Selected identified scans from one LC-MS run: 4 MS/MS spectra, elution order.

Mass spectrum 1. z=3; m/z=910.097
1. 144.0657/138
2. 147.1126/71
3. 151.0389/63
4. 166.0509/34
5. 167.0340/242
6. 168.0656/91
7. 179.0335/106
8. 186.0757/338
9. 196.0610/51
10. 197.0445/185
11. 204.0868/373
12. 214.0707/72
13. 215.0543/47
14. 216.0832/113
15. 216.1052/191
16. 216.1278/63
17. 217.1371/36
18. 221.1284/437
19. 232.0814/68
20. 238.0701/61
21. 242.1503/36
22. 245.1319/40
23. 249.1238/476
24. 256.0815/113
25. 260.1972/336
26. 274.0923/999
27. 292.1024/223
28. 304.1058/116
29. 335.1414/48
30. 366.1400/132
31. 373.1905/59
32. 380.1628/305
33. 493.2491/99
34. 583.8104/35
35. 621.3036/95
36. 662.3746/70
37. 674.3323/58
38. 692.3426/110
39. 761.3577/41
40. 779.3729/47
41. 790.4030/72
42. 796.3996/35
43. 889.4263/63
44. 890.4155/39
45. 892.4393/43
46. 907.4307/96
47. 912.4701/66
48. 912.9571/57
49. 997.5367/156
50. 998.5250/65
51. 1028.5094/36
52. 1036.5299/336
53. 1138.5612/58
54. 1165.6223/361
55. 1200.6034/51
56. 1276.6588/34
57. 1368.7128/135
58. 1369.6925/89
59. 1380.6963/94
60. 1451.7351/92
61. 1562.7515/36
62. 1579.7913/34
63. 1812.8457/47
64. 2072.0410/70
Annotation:
144.0657 → HexNAc fragment
147.1126 → y(1)
168.0656 → HexNAc-2H2O
186.0757 → HexNAc-H2O
204.0868 → HexNAc
217.1371 → internal ML-CO
221.1284 → a(2)
242.1503 → internal LQ
245.1319 → internal ML
249.1238 → b(2)
260.1972 → y(2)
274.0923 → NeuAc-H2O
292.1024 → NeuAc
366.1400 → HexHexNAc
373.1905 → internal MLQ
380.1628 → b(3)
493.2491 → b(4)
621.3036 → b(5)
662.3746 → y(6)
674.3323 → b(6)-H2O
692.3426 → b(6)
761.3577 → b(7)-H2O
779.3729 → b(7)
790.4030 → y(15)++
889.4263 → b(8)-H2O
890.4155 → b(8)-NH3
907.4307 → b(8)
912.4701 → y(17)++
997.5367 → y(9)
1036.5299 → Y0++
1165.6223 → y(11)
1276.6588 → y(12)-NH3
1380.6963 → y(13)
1451.7351 → y(14)
1562.7515 → y(15)-NH3
1579.7913 → y(15)
1812.8457 → b(17)
2072.0410 → Y0
Top hit: TFMLQASQPAPTHSSLDIK with O-linked sugar of composition HexNAc1Hex1NeuAc1 (+656.228 Da); the site is not settled
Reliability: 0.90
Other possibilities: none

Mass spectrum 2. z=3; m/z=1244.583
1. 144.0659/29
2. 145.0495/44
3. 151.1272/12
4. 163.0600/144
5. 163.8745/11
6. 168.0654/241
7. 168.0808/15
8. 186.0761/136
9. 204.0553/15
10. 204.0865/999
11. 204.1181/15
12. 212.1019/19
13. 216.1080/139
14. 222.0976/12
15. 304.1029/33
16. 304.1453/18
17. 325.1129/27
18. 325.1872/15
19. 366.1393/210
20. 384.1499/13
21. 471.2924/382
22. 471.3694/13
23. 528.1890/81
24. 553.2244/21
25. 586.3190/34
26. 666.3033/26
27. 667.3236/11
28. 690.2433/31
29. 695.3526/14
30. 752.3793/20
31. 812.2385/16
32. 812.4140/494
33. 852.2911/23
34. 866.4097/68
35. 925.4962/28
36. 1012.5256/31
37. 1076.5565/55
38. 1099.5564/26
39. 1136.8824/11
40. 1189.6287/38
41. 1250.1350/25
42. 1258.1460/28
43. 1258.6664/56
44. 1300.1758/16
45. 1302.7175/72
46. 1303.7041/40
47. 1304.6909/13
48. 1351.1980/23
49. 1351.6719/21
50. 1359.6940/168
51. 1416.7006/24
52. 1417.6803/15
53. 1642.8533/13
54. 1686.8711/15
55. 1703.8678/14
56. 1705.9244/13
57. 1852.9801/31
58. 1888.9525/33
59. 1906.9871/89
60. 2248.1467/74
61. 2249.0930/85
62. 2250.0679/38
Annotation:
144.0659 → HexNAc fragment
168.0654 → HexNAc-2H2O
186.0761 → HexNAc-H2O
204.0865 → HexNAc
212.1019 → internal NP
325.1872 → internal NPI
366.1393 → HexHexNAc
471.2924 → y(4)
528.1890 → Hex2HexNAc
553.2244 → internal PEDPN
586.3190 → y(5)
695.3526 → b(7)
812.4140 → y(7)
866.4097 → b(9)
925.4962 → y(8)
1012.5256 → y(9)
1076.5565 → b(11)
1099.5564 → y(10)
1189.6287 → b(12)
1258.1460 → Y0++
1302.7175 → b(13)
1359.6940 → Y1++
1686.8711 → b(17)-NH3
Top hit: GNVVTSHGNPILLN[Glycan:HexNAc2Hex5]SSIPEDPNIK
Reliability: 0.90
Other possibilities: none
Mods: an N-glycan of composition HexNAc2Hex5 on N14
Source protein: 5'-nucleotidase (NT5E, Q05927)
Order taken from the database: G1-H7, G8-N9, P10-I11, P18-E19, P21-K24

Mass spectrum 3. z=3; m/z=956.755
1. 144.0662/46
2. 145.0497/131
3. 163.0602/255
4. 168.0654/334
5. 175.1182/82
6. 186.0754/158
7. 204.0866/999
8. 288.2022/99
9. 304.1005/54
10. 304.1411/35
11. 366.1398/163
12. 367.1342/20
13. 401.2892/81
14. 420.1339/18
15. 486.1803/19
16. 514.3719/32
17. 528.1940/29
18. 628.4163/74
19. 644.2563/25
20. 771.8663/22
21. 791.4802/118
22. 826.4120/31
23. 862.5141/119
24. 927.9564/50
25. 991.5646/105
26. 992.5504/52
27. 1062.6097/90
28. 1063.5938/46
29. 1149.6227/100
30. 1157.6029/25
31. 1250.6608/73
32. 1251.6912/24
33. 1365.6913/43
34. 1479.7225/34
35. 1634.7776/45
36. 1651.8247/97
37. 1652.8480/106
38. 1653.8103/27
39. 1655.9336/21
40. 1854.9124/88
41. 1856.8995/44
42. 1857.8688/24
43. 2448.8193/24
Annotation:
144.0662 → HexNAc fragment
168.0654 → HexNAc-2H2O
175.1182 → y(1)
186.0754 → HexNAc-H2O
204.0866 → HexNAc
288.2022 → y(2)
366.1398 → HexHexNAc
401.2892 → y(3)
486.1803 → b(5)-NH3
514.3719 → y(4)
528.1940 → Hex2HexNAc
628.4163 → y(5)
644.2563 → b(7)-NH3
791.4802 → y(6)
826.4120 → Y0++
862.5141 → y(7)
927.9564 → Y1++
991.5646 → y(8)
1062.6097 → y(9)
1149.6227 → y(10)
1250.6608 → y(11)
1365.6913 → y(12)
1479.7225 → y(13)
1651.8247 → Y0
1854.9124 → Y1
Top hit: TAN[Glycan:HexNAc2Hex5]DTSAEAYNLLLR
Reliability: 0.90
Other possibilities: none
Mods: an N-glycan of composition HexNAc2Hex5 on N3
Source protein: Laminin subunit gamma-1 (LAMC1, F1MD77)
Order taken from the database: T1-A2

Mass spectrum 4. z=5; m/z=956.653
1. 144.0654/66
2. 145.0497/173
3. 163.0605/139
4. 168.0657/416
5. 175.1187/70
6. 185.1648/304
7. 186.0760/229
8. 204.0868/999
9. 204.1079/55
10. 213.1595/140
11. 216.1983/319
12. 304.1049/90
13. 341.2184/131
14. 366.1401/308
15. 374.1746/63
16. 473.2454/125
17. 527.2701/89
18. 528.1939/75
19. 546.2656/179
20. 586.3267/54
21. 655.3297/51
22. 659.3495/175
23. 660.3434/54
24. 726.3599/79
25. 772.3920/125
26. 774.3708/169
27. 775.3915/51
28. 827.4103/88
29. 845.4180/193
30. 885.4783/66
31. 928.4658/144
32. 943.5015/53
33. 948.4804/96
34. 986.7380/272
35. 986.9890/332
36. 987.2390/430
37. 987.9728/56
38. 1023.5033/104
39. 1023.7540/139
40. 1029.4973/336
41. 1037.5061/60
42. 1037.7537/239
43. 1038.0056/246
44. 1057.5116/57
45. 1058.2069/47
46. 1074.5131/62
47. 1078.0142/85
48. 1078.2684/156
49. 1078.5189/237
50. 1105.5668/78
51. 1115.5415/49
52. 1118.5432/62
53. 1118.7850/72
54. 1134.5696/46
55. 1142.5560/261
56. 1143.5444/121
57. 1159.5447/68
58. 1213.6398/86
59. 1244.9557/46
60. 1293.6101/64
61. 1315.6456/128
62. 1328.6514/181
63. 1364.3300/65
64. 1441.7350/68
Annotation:
144.0654 → HexNAc fragment
168.0657 → HexNAc-2H2O
175.1187 → y(1)
185.1648 → a(2)
186.0760 → HexNAc-H2O
204.0868 → HexNAc
213.1595 → b(2)
341.2184 → b(3)
366.1401 → HexHexNAc
528.1939 → Hex2HexNAc
546.2656 → y(4)
659.3495 → y(5)
726.3599 → y(29)^5
774.3708 → y(6)
827.4103 → y(7)-H2O
845.4180 → y(7)
928.4658 → b(22)+++
986.7380 → Y1++++
986.9890 → Y1++++ 13C
987.2390 → Y1++++ 13C2
1037.5061 → Y2++++
1037.7537 → Y2++++ 13C
1038.0056 → Y2++++ 13C2
1078.0142 → Y3++++
1078.2684 → Y3++++ 13C
1078.5189 → Y3++++ 13C2
1105.5668 → y(9)
1118.5432 → Y4++++
1118.7850 → Y4++++ 13C
Top hit: LVQAEYWHDPIREDIYRN[Glycan:HexNAc2Hex3Fuc1]HSIFLADINQER
Reliability: 0.90
Other possibilities: none
Mods: an N-glycan of composition HexNAc2Hex3Fuc1 on N18
Source protein: Palmitoyl-protein thioesterase 1 (PPT1, P45478)
Order taken from the database: A4-I21, N27-E29

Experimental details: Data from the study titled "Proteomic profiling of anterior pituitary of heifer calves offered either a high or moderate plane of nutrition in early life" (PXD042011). organism=Bos taurus. The sample: material: anterior pituitary; treatment: high plane of nutrition; time: 21 weeks of age. The peptides come from proteins digested with trypsin. Instrument: Q Exactive HF, HCD.